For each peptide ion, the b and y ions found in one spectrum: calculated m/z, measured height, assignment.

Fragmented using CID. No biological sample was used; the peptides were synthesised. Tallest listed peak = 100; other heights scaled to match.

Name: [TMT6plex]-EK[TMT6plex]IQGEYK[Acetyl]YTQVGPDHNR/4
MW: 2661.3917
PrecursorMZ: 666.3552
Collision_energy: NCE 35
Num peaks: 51
213.6140 1 y_3^2
265.4683 2 y_7^3
289.1619 3 y_2
319.6539 6 y_5^2
348.1646 11 y_6^2
358.7390 1 b_2^2
359.2128 2 b_1
397.6988 7 y_7^2
415.2810 2 b_3^2
426.2208 13 y_3
452.8933 2 y_11^3
479.3103 5 b_4^2
492.9536 13 b_8^3
507.8210 3 b_5^2
512.2520 5 y_9^2
541.2477 5 y_4
547.3080 4 b_9^3
569.2692 3 y_14^3
572.3423 17 b_6^2
580.9906 37 b_10^3
593.7836 4 y_10^2
611.9553 2 y_15^3
623.6768 6 b_11^3
638.3005 26 y_5
649.6500 5 y_16^3
653.8740 21 b_7^2
656.6996 23 b_12^3
675.7067 1 b_13^3
678.8364 4 y_11^2
695.3220 56 y_6
716.4707 2 b_2
738.9268 100 b_8^2
760.3680 1 y_12^2
792.0863 4 b_16^3
794.3904 24 y_7
820.4584 50 b_9^2
824.8893 2 y_13^2
829.5547 5 b_3
853.4001 2 y_14^2
870.9822 20 b_10^2
922.4490 11 y_8
935.0115 34 b_11^2
957.6133 1 b_4
984.5458 12 b_12^2
1013.0565 3 b_13^2
1014.6348 1 b_5
1023.4966 4 y_9
1119.0963 1 b_15^2
1143.6774 1 b_6
1186.5599 1 y_10
1187.6259 1 b_16^2

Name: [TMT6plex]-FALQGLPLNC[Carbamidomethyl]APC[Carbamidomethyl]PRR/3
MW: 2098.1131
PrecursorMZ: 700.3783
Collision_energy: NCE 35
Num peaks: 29
343.1818 13 y_5^2
377.2386 19 b_1
378.7003 5 y_6^2
428.2728 6 y_3
448.2757 17 b_2
458.7156 6 y_7^2
515.7371 5 y_8^2
561.3598 24 b_3
572.2791 8 y_9^2
588.3035 3 y_4
620.8055 44 y_10^2
677.3475 19 y_11^2
685.3563 57 y_5
689.4184 21 b_4
746.4398 60 b_5
756.3934 5 y_6
769.8876 6 y_13^2
826.4296 29 y_14^2
859.5239 100 b_6
861.9482 75 y_15^2
916.4240 5 y_7
956.5767 2 b_7
963.0080 40 b_15^2
1030.4669 3 y_8
1069.6608 6 b_8
1183.7036 3 b_9
1240.6038 10 y_10
1343.7343 3 b_10
1414.7714 5 b_11

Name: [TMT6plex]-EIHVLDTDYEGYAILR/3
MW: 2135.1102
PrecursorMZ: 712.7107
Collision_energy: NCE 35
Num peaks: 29
288.2030 2 y_2
305.1815 15 b_3^2
354.7157 15 b_4^2
359.2128 4 b_1
401.2871 3 y_3
411.2294 9 y_7^2
468.7712 25 b_6^2
472.3242 15 y_4
519.2951 5 b_7^2
576.8085 38 b_8^2
609.3558 22 b_3
635.3875 8 y_5
658.3119 9 y_11^2
692.4090 31 y_6
722.8615 13 b_10^2
751.3723 8 b_11^2
821.4516 20 y_7
832.9039 100 b_12^2
868.4225 9 b_13^2
889.4596 2 y_15^2
924.9645 7 b_14^2
936.5352 2 b_6
981.5065 3 b_15^2
984.5149 15 y_8
1099.5419 7 y_9
1152.6099 1 b_8
1200.5895 7 y_10
1315.6165 7 y_11
1428.7006 4 y_12

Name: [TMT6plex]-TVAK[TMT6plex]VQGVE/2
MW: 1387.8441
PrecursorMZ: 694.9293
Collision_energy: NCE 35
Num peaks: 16
331.2179 9 b_1
430.2863 27 b_2
432.2089 2 y_4
479.3285 26 b_5^2
480.2898 1 y_7^2
501.3234 5 b_3
543.3578 55 b_6^2
571.8685 66 b_7^2
621.4027 100 b_8^2
858.5813 7 b_4
888.5352 8 y_6
957.6497 5 b_5
959.5723 13 y_7
1058.6407 10 y_8
1085.7083 4 b_6
1142.7297 2 b_7

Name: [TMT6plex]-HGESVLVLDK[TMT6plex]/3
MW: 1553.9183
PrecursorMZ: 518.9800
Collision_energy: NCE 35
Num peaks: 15
302.6970 2 y_3^2
352.2312 4 y_4^2
370.2004 7 b_5^2
376.2757 11 y_1
408.7733 3 y_5^2
426.7425 59 b_6^2
476.2767 100 b_7^2
491.3027 47 y_2
532.8187 29 b_8^2
590.3322 21 b_9^2
604.3867 33 y_3
703.4551 8 y_4
739.3936 5 b_5
852.4777 6 b_6
951.5461 3 b_7

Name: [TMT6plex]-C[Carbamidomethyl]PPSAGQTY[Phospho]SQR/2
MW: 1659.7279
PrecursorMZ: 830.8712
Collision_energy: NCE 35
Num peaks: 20
390.2009 71 b_1
460.1871 2 y_7^2
487.2536 3 b_2
539.2217 1 y_9^2
584.3064 6 b_3
587.7480 14 y_10^2
633.2392 7 y_4
671.3384 10 b_4
734.2869 11 y_5
742.3755 20 b_5
799.3970 100 b_6
919.3669 10 y_7
927.4556 6 b_7
990.4041 9 y_8
1028.5033 2 b_8
1077.4360 27 y_9
1174.4889 16 y_10
1271.5330 70 b_9
1358.5649 1 b_10
1486.6235 6 b_11

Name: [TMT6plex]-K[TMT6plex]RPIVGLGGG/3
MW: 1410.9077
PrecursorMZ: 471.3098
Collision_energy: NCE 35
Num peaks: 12
190.0822 9 y_3
294.2177 1 b_1^2
303.1663 2 y_4
372.2682 5 b_2^2
413.2507 1 y_9^2
459.2562 8 y_6
477.3367 5 b_4^2
526.8708 8 b_5^2
555.3816 39 b_6^2
611.9236 100 b_7^2
640.4344 60 b_8^2
669.3930 24 y_8

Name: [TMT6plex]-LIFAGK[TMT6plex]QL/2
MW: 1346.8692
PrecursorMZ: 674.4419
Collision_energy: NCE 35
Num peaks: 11
343.2543 54 b_1
456.3383 52 b_2
544.8652 41 b_6^2
603.4067 48 b_3
608.8945 74 b_7^2
617.4184 69 y_3
731.4653 6 b_5
745.4769 44 y_5
892.5453 100 y_6
1005.6295 74 y_7
1088.7233 2 b_6

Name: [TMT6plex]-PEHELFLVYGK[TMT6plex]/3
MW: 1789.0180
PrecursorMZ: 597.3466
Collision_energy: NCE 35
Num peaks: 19
348.2181 1 y_4^2
361.6872 4 b_4^2
376.2757 19 y_1
404.7601 2 y_5^2
418.2292 14 b_5^2
433.2972 57 y_2
478.2943 11 y_6^2
491.7634 66 b_6^2
534.8364 23 y_7^2
548.3054 100 b_7^2
679.3713 58 b_9^2
695.4290 20 y_4
707.8820 17 b_10^2
722.3671 1 b_4
808.5130 5 y_5
835.4511 3 b_5
955.5814 1 y_6
982.5195 3 b_6
1095.6036 2 b_7

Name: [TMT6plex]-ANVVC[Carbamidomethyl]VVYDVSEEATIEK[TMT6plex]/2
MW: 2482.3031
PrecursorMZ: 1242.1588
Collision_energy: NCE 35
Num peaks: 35
376.2757 21 y_1
415.2502 21 b_2
505.3183 24 y_2
514.3187 29 b_3
613.3871 35 b_4
618.4024 11 y_3
719.4501 16 y_4
756.8852 3 y_11^2
773.4177 57 b_5
790.4872 34 y_5
872.4861 64 b_6
919.5298 26 y_6
935.9689 10 y_14^2
971.5546 100 b_7
985.5031 1 y_15^2
1035.0374 5 y_16^2
1048.5724 33 y_7
1092.0588 2 y_17^2
1134.6179 43 b_8
1135.6044 79 y_8
1234.6729 2 y_9
1249.6448 49 b_9
1348.7133 56 b_10
1349.6997 50 y_10
1435.7452 11 b_11
1512.7631 76 y_11
1564.7878 9 b_12
1611.8315 38 y_12
1693.8304 21 b_13
1710.8999 13 y_13
1764.8676 13 b_14
1865.9153 8 b_15
1870.9305 32 y_14
1969.9990 14 y_15
1978.9993 4 b_16

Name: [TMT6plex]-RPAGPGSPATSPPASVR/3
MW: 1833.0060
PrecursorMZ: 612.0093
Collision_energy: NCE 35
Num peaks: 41
175.1190 2 y_1
242.1657 1 b_2^2
265.1583 4 y_5^2
306.1950 6 b_4^2
313.6847 18 y_6^2
354.7213 4 b_5^2
357.2007 3 y_7^2
361.2194 4 y_3
383.2321 8 b_6^2
386.2713 7 b_1
426.7481 29 b_7^2
432.2565 5 y_4
475.2745 15 b_8^2
491.7694 9 y_10^2
510.7930 45 b_9^2
529.3093 41 y_5
535.2855 1 y_11^2
554.3612 2 b_3
561.3169 43 b_10^2
604.8329 13 b_11^2
626.3621 100 y_6
640.8333 1 y_14^2
653.3593 3 b_12^2
701.8857 3 b_13^2
713.3940 55 y_7
724.8782 3 y_16^2
737.4042 19 b_14^2
765.4569 8 b_6
780.9202 25 b_15^2
814.4418 56 y_8
830.4544 14 b_16^2
852.4889 29 b_7
885.4789 21 y_9
982.5316 37 y_10
1020.5788 8 b_9
1069.5636 3 y_11
1121.6265 4 b_10
1126.5851 2 y_12
1208.6584 10 b_11
1223.6378 2 y_13
1448.7493 1 y_16

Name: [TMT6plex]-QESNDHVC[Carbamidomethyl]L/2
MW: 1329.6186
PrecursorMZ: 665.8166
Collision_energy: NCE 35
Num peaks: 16
292.1326 12 y_2
358.2288 1 b_1
391.2010 5 y_3
470.7197 100 b_6^2
487.2714 5 b_2
520.2540 70 b_7^2
528.2599 10 y_4
574.3034 2 b_3
600.2693 86 b_8^2
643.2868 5 y_5
688.3463 4 b_4
803.3733 40 b_5
844.3618 3 y_7
940.4322 32 b_6
973.4044 1 y_8
1039.5006 28 b_7

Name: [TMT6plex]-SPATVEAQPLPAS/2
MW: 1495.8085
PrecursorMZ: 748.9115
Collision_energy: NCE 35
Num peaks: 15
274.1397 29 y_3
317.2022 1 b_1
484.2766 53 y_5
485.2921 5 b_3
612.3351 21 y_6
683.3723 3 y_7
685.4082 7 b_5
812.4149 6 y_8
814.4508 5 b_6
885.4879 11 b_7
911.4833 1 y_9
1012.5309 4 y_10
1013.5465 100 b_8
1180.6208 2 y_12
1223.6833 82 b_10